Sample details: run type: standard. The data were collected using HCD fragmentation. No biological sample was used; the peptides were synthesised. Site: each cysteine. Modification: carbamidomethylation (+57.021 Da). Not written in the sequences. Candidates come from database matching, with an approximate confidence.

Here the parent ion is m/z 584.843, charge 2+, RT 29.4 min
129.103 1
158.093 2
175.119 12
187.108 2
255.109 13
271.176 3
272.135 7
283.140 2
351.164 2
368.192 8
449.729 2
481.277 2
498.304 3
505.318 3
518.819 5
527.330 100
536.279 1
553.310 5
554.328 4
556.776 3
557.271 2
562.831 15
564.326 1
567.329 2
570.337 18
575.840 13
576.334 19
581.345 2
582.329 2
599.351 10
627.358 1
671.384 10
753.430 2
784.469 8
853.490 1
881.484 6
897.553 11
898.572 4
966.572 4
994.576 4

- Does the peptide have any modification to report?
  None to report.

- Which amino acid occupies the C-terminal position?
  R = arginine.

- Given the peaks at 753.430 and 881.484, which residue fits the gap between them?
  The difference is 128.054, which corresponds to glutamine (Q), residue mass 128.059.

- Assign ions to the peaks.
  [(158.093, "y1-NH3"), (175.119, "y1"), (255.109, "b2-NH3"), (271.176, "y2-NH3"), (272.135, "b2"), (283.140, "internal PGQ"), (368.192, "b3-NH3"), (481.277, "b4-NH3"), (498.304, "b4"), (518.819, "y9-NH3^2"), (527.330, "y9^2"), (553.310, "y5-NH3"), (570.337, "y5"), (575.840, "p-H2O^2"), (576.334, "p-NH3^2"), (581.345, "b5-H2O"), (582.329, "b5-NH3"), (599.351, "b5"), (671.384, "y6"), (753.430, "b7"), (784.469, "y7"), (853.490, "a8"), (881.484, "b8"), (897.553, "y8"), (966.572, "a9"), (994.576, "b9")]

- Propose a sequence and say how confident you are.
  DRLLTPGQLR
Confidence in the match: 0.99

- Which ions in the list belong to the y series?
  y1, y5, y6, y7, y8 and y9.